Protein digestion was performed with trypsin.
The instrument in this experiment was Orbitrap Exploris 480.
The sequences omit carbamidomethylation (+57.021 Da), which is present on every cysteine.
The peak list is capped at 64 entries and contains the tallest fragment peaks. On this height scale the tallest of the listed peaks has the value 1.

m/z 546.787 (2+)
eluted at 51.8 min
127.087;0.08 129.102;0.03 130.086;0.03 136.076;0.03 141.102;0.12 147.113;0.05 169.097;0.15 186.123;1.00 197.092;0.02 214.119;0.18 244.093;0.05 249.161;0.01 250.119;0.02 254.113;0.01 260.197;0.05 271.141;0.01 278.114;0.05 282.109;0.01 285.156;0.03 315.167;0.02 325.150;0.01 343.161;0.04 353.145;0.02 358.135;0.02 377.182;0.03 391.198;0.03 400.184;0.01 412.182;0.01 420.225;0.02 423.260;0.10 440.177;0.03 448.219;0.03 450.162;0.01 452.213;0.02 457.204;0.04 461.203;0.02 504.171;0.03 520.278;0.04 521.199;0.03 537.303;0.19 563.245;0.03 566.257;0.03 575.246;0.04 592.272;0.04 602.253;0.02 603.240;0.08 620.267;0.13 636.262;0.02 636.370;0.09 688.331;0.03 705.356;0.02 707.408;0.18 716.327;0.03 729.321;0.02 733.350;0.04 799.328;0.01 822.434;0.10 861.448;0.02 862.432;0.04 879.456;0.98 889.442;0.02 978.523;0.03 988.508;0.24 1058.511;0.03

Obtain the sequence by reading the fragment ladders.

The precursor has m/z 546.787 and charge 2+, which gives a neutral mass of 1091.559 Da.

y-ion ladder, read starting at the C-terminus, from H2O plus a proton (19.018):
y1 147.113: +128.095 = K
y2 260.197: +113.084 = L/I
y3 423.260: +163.063 = Y
y4 537.303: +114.043 = N
y5 636.370: +99.067 = V
y6 707.408: +71.038 = A
y7 822.434: +115.026 = D
y8 879.456: +57.022 = G
y9 978.523: +99.067 = V
From the final y ion to the whole peptide (MH+): 114.04 = N

b series, reading in from the N-terminus, initial value a proton (1.007):
b2 214.119: +213.112 = a gap that could be G + R, or N + V
b3 271.141: +57.022 = G
b 457.204: +186.063 = a gap that could be W, or A + D, or E + G

For the matched peptide, NVGDAVNYIK, the calculated mass is 1091.561 Da. The masses do not tell L from I, so that choice is not read from the ladders.

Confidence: 99%
Identified fragments: y1-H2O at 129.10 | y1-NH3 at 130.09 | Imm-Y at 136.08 | y1 at 147.11 | a2 at 186.12 | b2-NH3 at 197.09 | b2 at 214.12 | int. GDA at 244.09 | int. NY-CO at 250.12 | b3-NH3 at 254.11 | y2 at 260.20 | b3 at 271.14 | int. NY at 278.11 | int. AVN at 285.16 | int. VGDA at 343.16 | int. VNY at 377.18 | int. NYI at 391.20 | int. DAVN at 400.18 | y3 at 423.26 | b5-NH3 at 440.18 | int. AVNY at 448.22 | b5 at 457.20 | y4-NH3 at 520.28 | y4 at 537.30 | y5 at 636.37 | y6 at 707.41 | y7 at 822.43 | y8-H2O at 861.45 | y8-NH3 at 862.43 | y8 at 879.46 | y9 at 978.52